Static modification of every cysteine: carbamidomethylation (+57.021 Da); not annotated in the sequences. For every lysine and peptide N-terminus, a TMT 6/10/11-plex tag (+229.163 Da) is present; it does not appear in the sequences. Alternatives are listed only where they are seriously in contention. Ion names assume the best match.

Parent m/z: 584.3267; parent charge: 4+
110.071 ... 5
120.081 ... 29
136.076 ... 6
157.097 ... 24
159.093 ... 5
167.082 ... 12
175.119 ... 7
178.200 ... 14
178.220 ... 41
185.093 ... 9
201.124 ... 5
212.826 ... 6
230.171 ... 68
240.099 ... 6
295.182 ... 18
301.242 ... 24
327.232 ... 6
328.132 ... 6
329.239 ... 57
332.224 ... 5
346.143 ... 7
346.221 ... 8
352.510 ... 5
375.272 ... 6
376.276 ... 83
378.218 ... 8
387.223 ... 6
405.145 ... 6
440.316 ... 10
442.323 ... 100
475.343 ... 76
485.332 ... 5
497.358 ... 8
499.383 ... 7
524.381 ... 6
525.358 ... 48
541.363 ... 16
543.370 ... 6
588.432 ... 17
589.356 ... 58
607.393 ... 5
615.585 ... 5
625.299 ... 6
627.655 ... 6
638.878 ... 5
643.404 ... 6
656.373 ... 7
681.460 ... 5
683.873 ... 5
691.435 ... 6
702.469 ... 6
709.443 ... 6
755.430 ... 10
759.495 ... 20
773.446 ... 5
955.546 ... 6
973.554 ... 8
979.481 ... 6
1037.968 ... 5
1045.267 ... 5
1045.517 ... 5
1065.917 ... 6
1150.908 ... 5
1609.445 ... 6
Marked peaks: {"y1+ +K": 376.28, "y2+ +V": 475.34, "y3+ +I": 588.43, "y4+ +N": 702.47, "y5+ +G": 759.50, "b1+ +V": 329.24, "b2+ +L": 442.32, "b3+ +M(+15.99)": 589.36, "b5+ +PS": 773.45, "b7+ +LS": 973.55, "b3-CH4SO+": 525.36, "b5-CH4SO+": 709.44, "b5-H2O+": 755.43, "b7-H2O+": 955.55, "a1+": 301.24, "internal PS-CO": 157.10, "internal PS-H2O": 167.08, "internal PS": 185.09, "internal SL": 201.12, "internal PTM(+15.99)-H2O": 328.13, "internal PTM(+15.99)": 346.14, "internal M(+15.99)EQ": 405.15, "cleaved tag": 230.17}
Top hit: VLM(+15.99)PSLSPTM(+15.99)EQGNIVK [0.99]
Molecular formula: C96[13C]8H178N22[15N]2O31S2 | Backbone bonds with an ion: 10 of 16 | Protein: Pyruvate dehydrogenase protein X component, mitochondrial (Pdhx, Q8BKZ9) | Taxon: Mus musculus | Residues whose order the peaks leave open: P4-S5, L6-S7, P8-Q12

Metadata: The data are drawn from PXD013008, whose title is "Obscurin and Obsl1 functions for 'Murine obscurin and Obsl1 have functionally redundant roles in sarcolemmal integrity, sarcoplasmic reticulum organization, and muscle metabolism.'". The sample under study is from Mus musculus. The sample: run type: fraction series; material: tibialis anterior muscle. Peptides were generated by digestion with trypsin. Fragmentation was carried out by HCD, with LTQ Orbitrap Elite as the instrument.